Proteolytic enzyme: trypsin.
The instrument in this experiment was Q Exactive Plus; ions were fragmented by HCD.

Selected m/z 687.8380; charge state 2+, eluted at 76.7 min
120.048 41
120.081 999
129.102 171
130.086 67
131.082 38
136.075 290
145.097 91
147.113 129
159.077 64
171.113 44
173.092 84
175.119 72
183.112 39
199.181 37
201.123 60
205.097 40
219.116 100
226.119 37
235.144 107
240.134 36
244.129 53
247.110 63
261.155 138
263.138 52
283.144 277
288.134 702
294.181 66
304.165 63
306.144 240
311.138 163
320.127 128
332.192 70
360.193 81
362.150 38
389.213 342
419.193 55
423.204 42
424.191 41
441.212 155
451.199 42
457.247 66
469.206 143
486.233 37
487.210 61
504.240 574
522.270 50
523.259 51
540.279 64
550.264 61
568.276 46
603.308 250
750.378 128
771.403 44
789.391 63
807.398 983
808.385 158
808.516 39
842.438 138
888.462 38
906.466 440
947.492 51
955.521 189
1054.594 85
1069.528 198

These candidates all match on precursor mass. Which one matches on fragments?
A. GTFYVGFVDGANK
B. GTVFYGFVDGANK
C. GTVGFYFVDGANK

Best fit: A
Tally of matched b and y ions: 14 for A, 10 for B and 8 for C.

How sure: confident
Peak assignments: 120.081 = F immonium, 807.398 = y8, 288.134 = b3-H2O, 504.240 = y5, 906.466 = y9, 389.213 = y4, 136.075 = Y immonium, 283.144 = int FY-CO, 603.308 = y6, 306.144 = b3, 1069.528 = y10, 129.102 = y1-H2O, 311.138 = int FY, 441.212 = a4, 469.206 = b4, 261.155 = y2, 147.113 = y1, 750.378 = y7, 235.144 = int YV-CO, 332.192 = y3, 130.086 = y1-NH3, 540.279 = a5, 159.077 = b2, 789.391 = y8-H2O, 304.165 = int VGF, 487.210 = y5-NH3, 550.264 = b5-H2O, 244.129 = y2-NH3, 263.138 = int YV, 568.276 = b5, 451.199 = b4-H2O, 205.097 = int GF, 131.082 = a2, 888.462 = y9-H2O, 486.233 = y5-H2O
Further peaks fit a co-eluting peptide: TAM[+15.9949]VLANSLYFK/2 at m/z 687.36, with 173.092 = b2, 294.181 = y2, 320.127 = b3, 419.193 = b4, 457.247 = y3, 771.403 = y6, 842.438 = y7, 955.521 = y8, 1054.594 = y9